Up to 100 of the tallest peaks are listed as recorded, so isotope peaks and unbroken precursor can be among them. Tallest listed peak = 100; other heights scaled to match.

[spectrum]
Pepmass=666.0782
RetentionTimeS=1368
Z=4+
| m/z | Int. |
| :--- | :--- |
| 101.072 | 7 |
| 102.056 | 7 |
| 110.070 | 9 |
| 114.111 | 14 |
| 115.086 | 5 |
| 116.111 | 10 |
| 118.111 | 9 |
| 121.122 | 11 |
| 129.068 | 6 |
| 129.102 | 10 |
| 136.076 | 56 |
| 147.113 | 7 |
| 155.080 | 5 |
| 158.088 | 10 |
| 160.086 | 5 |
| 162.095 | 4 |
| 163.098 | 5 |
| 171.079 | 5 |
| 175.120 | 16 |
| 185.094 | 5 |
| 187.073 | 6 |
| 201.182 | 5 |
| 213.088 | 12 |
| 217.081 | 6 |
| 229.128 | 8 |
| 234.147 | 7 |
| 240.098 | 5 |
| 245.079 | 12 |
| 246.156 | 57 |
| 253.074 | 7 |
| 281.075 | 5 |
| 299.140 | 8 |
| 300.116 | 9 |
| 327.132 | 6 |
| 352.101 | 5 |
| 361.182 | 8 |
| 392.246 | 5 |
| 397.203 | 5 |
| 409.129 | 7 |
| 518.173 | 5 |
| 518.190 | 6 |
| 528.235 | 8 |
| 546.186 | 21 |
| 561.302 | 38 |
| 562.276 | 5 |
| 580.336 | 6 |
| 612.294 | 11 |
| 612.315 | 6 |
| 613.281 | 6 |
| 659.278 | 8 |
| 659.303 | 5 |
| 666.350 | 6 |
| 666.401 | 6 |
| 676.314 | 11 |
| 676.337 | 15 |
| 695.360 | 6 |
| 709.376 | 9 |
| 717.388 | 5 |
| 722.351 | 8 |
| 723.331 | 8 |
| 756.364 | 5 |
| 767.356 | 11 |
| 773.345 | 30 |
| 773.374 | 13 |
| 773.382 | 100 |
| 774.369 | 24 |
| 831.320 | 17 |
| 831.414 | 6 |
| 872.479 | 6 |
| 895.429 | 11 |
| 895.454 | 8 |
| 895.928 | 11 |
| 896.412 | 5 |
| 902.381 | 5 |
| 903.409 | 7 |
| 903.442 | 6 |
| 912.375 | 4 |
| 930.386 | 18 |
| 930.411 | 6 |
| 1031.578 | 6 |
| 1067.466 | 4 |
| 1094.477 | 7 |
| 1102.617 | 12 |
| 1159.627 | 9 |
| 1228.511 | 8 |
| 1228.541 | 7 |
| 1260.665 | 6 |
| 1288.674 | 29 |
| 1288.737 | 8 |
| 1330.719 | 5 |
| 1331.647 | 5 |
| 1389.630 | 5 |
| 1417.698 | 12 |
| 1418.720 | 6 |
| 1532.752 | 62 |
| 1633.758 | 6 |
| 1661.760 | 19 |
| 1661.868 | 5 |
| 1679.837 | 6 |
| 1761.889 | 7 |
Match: [iTRAQ8plex]-SGERPVTAGEEDEQVPDSIDAR
Confidence in the match: 99%
Modifications: an iTRAQ 8-plex tag on the N-terminus | Chemical formula: C102[13C]7H177N32[15N]O44 | Monoisotopic mass: 2660.2832 Da | Error: +0.2 ppm | Backbone bonds with an ion: 15 of 21 | Observed mass: 2660.284 Da | Stretches of unproven order: G2-T7, S18-I19
Peak labels: 773.382 [y7] | 1532.752 [b12] | 246.156 [y2] | 561.302 [y5] | 1288.674 [b10] | 175.120 [y1] | 676.337 [y6] | 114.111 [reporter] | 213.088 [internal PD] | 1417.698 [b11] | 1102.617 [b8] | 245.079 [internal ED] | 895.928 [b14 2+ isotope] | 121.122 [reporter] | 895.429 [b14 2+] | 116.111 [reporter] | 1159.627 [b9] | 709.376 [b11 2+] | 118.111 [reporter] | 229.128 [y2-NH3] | 361.182 [y3] | 102.056 [immonium E] | 101.072 [immonium Q] | 831.414 [b13 2+] | 217.081 [internal ED-CO] | 129.068 [internal AG] | 1031.578 [b7] | 187.073 [internal GE] | 659.303 [y6-NH3] | 392.246 [b1] | 756.364 [y7-NH3] | 185.094 [internal PD-CO] | 717.388 [b4-NH3]

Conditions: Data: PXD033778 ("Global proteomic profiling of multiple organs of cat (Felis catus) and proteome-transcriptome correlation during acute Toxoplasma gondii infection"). The origin of the sample is Felis catus. The sample: time: 7 days post-infection. The digest was prepared with trypsin. The measurements were made on TripleTOF 5600.